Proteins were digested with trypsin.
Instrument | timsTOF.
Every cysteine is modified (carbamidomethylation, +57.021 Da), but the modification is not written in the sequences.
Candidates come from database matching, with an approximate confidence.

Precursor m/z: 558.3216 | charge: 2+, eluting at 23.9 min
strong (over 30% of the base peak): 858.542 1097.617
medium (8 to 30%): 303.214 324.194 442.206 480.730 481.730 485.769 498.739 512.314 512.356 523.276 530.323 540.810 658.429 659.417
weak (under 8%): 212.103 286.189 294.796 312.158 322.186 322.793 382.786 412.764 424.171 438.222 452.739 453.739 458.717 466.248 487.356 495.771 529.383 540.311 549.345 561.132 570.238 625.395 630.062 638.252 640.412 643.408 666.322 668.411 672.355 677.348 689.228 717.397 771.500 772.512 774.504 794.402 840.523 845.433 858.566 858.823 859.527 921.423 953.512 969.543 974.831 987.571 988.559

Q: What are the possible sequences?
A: QESLELIRK
Estimated probability: 99%

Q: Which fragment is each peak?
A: y2-NH3 286.189, y2 303.214, y4-NH3 512.356, y4 529.383, b5-NH3 570.238, y5-H2O 640.412, y5 658.429, y6 771.500, y7-H2O 840.523, y7 858.542, b8 969.543, y8 987.571